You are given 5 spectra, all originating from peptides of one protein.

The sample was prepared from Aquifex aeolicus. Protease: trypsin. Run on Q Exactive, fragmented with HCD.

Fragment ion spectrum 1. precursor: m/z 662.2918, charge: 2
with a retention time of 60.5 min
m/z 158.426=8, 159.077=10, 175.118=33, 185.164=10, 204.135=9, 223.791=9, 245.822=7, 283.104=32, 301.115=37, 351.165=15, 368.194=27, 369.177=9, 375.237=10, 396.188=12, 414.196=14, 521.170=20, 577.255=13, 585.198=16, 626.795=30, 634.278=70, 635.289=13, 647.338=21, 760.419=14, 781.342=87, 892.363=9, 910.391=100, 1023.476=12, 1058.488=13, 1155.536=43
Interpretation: EGNIEFGGEESR - 0.99
Identified fragments: {"159.08": "a2", "175.12": "y1", "283.10": "b3-H2O", "301.12": "b3", "396.19": "b4-H2O", "414.20": "b4", "577.26": "y5", "634.28": "y6", "781.34": "y7", "892.36": "y8-H2O", "910.39": "y8", "1023.48": "y9"}

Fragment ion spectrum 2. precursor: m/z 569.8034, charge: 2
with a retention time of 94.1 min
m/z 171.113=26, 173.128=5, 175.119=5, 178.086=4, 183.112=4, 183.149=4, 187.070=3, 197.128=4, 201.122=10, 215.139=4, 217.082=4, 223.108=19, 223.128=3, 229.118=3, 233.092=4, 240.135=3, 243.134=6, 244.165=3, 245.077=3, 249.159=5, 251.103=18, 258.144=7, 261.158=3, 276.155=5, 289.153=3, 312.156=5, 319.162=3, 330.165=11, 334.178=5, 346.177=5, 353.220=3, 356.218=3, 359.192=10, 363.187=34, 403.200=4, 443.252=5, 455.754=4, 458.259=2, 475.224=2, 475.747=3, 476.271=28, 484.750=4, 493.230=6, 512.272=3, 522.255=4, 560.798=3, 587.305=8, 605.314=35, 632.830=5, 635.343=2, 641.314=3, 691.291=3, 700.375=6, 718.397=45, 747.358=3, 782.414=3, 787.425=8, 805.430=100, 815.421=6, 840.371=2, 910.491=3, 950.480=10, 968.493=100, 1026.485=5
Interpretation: GIYSLELSEK - 0.99
Identified fragments: {"171.11": "b2", "173.13": "internal SL-CO", "183.11": "internal SL-H2O", "201.12": "internal SL", "215.14": "internal LE-CO", "217.08": "internal SE", "223.11": "internal YS-CO", "233.09": "internal YS-H2O", "243.13": "internal LE", "251.10": "internal YS", "258.14": "y2-H2O", "276.16": "y2", "312.16": "internal SLE-H2O", "330.17": "internal SLE", "334.18": "b3", "356.22": "internal LEL", "363.19": "y3", "403.20": "b4-H2O", "443.25": "internal SLEL", "458.26": "y4-H2O", "475.75": "y8-H2O^2", "476.27": "y4", "484.75": "y8^2", "493.23": "internal YSLE", "560.80": "parent-H2O^2", "587.31": "y5-H2O", "605.31": "y5", "718.40": "y6", "787.43": "y7-H2O", "805.43": "y7", "950.48": "y8-H2O", "968.49": "y8"}

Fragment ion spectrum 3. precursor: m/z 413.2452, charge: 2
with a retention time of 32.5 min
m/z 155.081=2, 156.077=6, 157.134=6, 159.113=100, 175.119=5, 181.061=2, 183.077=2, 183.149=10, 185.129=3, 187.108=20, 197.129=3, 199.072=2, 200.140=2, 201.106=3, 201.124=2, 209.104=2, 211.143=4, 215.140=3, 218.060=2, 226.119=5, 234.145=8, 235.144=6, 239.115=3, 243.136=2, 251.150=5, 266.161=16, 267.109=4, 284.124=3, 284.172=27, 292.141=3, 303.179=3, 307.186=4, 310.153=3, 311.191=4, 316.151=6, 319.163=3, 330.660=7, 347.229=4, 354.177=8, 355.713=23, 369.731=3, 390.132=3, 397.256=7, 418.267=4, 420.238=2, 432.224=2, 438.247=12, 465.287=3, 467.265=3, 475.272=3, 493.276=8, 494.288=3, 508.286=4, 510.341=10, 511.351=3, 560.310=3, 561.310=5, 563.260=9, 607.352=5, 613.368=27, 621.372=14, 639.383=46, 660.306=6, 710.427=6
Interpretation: SVELIHK - 0.98
Identified fragments: {"159.11": "a2", "187.11": "b2", "215.14": "internal EL-CO", "243.14": "internal EL", "251.15": "internal IH", "266.16": "y2-H2O", "284.17": "y2", "311.19": "y5-H2O^2", "316.15": "b3", "369.73": "y6^2", "397.26": "y3", "493.28": "internal ELIH", "510.34": "y4", "621.37": "y5-H2O", "639.38": "y5"}

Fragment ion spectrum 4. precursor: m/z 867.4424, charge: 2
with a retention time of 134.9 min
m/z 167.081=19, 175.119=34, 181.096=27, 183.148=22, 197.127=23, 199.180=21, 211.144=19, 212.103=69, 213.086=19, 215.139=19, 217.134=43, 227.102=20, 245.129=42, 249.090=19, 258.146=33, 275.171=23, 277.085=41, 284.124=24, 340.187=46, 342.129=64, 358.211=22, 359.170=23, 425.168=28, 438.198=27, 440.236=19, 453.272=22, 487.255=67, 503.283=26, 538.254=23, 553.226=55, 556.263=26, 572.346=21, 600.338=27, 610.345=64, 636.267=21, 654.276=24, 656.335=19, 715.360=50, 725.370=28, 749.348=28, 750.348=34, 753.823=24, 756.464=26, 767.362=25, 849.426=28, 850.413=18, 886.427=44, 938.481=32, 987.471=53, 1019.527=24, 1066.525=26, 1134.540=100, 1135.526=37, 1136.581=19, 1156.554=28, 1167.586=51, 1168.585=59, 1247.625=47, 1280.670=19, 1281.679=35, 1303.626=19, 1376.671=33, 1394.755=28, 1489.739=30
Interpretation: FPLEIFTGNPDLDQK - 0.99
Identified fragments: {"217.13": "a2", "245.13": "b2", "258.15": "y2-NH3", "275.17": "y2", "340.19": "internal PLE", "358.21": "b3", "453.27": "internal PLEI", "487.26": "b4", "503.28": "y4", "572.35": "a5", "600.34": "b5", "715.36": "y6", "886.43": "y8", "987.47": "y9", "1019.53": "b9", "1134.54": "y10", "1247.63": "y11", "1376.67": "y12", "1489.74": "y13"}

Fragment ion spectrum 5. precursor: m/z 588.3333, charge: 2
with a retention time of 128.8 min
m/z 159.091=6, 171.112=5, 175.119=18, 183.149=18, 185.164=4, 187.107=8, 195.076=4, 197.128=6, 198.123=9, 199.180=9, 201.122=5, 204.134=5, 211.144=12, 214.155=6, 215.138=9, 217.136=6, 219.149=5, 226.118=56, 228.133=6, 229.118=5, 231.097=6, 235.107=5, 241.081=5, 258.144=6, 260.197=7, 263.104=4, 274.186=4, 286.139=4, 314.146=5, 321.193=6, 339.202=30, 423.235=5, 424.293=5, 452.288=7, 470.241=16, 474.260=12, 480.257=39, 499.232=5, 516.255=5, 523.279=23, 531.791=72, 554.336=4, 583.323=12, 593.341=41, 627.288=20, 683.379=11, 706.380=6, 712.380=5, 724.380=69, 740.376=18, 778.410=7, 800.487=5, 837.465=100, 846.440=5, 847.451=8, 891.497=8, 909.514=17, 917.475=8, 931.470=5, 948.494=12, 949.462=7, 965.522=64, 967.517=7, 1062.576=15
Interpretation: LPQLMLGTFR - 0.99
Identified fragments: {"171.11": "internal LG", "175.12": "y1", "183.15": "a2", "198.12": "internal PQ-CO", "211.14": "b2", "226.12": "internal PQ", "321.19": "b3-H2O", "339.20": "b3", "423.24": "y3", "424.29": "a4", "452.29": "b4", "470.24": "internal PQLM", "474.26": "y8-H2O^2", "480.26": "y4", "523.28": "y9-NH3^2", "531.79": "y9^2", "583.32": "b5", "593.34": "y5", "724.38": "y6", "837.47": "y7", "948.49": "y8-NH3", "965.52": "y8", "1062.58": "y9"}

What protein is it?
Membrane protein insertase YidC (yidC, O66561).

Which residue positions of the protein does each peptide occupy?
LPQLMLGTFR (58-67), GIYSLELSEK (81-90), FPLEIFTGNPDLDQK (117-131), SVELIHK (145-151), EGNIEFGGEESR (219-230).

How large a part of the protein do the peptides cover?
They account for 54 of the protein's 502 residues (11%).